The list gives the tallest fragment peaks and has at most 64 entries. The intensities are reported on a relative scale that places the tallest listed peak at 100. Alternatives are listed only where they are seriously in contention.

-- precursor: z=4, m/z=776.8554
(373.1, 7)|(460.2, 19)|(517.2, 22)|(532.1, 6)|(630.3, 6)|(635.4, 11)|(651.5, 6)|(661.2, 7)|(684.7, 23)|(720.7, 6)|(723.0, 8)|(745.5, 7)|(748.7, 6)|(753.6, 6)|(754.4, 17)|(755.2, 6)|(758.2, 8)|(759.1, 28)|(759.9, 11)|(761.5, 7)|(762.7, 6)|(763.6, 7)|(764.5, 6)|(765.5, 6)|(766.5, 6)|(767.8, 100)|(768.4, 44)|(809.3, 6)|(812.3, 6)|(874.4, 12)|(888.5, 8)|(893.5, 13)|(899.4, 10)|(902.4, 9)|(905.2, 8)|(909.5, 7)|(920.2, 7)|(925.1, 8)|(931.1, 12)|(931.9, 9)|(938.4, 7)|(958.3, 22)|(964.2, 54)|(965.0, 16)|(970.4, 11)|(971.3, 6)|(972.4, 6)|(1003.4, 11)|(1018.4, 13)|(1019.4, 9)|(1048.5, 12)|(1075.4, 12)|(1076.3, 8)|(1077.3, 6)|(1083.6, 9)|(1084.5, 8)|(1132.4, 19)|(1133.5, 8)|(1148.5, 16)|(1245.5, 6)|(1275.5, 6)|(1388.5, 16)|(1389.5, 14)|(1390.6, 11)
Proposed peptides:
1. TLVLDCHYPEDEIGHEDEAESDIFSIK (about even)
Measured neutral mass: 3103.392 Da
Fragment matches: y25+++ at 964.2 | a7 at 754.4 | b20++ at 1148.5 | y23+++ at 893.5 | b18++ at 1048.5 | y24+++ at 931.1 | y8 at 938.4 | y7 at 809.3

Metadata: Protease used: trypsin. MS2 fragmentation method: CID. The fragment scans are low resolution (about ±0.5 m/z).